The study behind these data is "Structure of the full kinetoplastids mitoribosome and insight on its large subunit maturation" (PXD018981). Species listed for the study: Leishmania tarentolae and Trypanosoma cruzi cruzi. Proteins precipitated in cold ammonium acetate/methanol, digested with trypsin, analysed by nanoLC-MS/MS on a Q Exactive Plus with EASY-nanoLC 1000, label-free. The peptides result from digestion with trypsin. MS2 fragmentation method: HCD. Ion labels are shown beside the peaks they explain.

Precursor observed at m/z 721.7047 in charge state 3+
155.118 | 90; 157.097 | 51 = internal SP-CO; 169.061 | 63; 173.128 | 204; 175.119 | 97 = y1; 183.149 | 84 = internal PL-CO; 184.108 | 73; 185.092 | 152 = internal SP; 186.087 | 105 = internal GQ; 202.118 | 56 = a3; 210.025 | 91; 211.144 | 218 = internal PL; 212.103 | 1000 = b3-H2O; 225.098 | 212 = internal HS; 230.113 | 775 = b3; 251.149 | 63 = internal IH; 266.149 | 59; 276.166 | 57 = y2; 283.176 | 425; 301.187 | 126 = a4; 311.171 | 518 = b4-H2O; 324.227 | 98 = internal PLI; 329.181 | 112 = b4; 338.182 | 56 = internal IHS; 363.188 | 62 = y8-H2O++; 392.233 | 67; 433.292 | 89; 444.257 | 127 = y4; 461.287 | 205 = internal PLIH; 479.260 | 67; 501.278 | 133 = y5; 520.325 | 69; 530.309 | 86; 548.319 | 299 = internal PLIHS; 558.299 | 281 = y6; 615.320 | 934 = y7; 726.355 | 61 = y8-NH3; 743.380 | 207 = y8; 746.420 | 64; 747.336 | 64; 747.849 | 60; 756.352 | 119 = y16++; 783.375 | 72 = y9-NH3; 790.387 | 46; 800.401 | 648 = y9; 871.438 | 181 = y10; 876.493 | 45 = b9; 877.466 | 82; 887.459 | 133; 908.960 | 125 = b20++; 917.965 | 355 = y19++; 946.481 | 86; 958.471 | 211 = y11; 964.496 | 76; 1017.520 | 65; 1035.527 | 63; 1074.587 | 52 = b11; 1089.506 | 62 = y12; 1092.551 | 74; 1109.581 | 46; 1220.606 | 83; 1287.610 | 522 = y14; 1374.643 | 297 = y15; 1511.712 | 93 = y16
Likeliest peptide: GATVPLIHSPTMSAGQGGGPATR, 99%
Modified residues: none | Calculated monoisotopic mass: 2162.0902 Da | Precursor error: +0.9 ppm | Explained intensity: 79% | Neutral mass: 2162.092 Da | Residues the ladder does not order: G1-T3, P5-I7, P10-T11